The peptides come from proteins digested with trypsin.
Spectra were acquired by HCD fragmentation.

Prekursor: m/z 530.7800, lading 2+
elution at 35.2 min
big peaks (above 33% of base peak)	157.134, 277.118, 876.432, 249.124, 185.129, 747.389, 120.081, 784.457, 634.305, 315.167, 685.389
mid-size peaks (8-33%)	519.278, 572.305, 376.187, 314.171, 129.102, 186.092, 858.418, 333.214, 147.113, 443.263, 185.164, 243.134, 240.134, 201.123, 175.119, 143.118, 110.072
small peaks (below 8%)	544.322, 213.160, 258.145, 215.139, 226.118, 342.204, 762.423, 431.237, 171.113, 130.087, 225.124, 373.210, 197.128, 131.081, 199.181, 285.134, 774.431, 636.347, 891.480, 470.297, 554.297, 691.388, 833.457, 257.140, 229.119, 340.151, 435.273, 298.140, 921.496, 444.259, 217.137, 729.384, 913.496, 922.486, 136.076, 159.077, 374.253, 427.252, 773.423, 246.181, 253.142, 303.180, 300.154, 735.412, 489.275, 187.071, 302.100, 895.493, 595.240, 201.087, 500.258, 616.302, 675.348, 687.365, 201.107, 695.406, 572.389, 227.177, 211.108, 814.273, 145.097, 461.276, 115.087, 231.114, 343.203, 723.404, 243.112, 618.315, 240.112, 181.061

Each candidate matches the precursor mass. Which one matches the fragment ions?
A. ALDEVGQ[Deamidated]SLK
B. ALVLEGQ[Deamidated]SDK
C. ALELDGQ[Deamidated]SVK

ALELDGQ[Deamidated]SVK, listed as C.

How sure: very high, 99%
Interpreted peaks: 129.10: y1-18, 130.09: y1-17, 147.11: y1, 157.13: a2, 185.13: b2, 246.18: y2, 302.10: internal DGQ[Deamidated], 314.17: b3, 333.21: y3, 427.25: b4, 519.28: y5, 634.31: y6, 729.38: y7-18, 747.39: y7, 858.42: y8-18, 876.43: y8